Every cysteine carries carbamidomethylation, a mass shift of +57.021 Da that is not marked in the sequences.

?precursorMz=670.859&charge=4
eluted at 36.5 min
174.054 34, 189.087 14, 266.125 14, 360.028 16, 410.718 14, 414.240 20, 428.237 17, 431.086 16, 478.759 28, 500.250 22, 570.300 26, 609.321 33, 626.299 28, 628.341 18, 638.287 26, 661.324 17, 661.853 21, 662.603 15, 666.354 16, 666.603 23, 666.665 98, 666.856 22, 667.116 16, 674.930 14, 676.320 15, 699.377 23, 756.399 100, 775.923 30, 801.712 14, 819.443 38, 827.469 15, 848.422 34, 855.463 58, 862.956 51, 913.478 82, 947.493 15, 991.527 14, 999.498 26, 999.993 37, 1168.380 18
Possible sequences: {"DGRISVAGVTSSNVGYLAHAIHQVTK": 0.90}
Mods: none | Elemental formula: C116H190N36O37 | Backbone bonds with an ion: 7 of 25 | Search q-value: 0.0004 | Observed mass: 2679.407 Da | Order taken from the database: D1-V6, N13-K26
Annotated peaks: y14++ at 775.923, y15++ at 819.443, y16++ at 862.956, y17++ at 913.478, y17+++ at 609.321, y19++ at 991.527, b6 at 628.341, b7 at 699.377, b8 at 756.399, b9 at 855.463, b9++ at 428.237, b10++ at 478.759, a9 at 827.469, prec-H2O++++ at 666.354, prec-NH3++++ at 666.603, int TS at 189.087, int HQ at 266.125, prec-NH3++++ M+1 at 666.856

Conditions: The peptides result from digestion with trypsin. MS/MS fragmentation: HCD.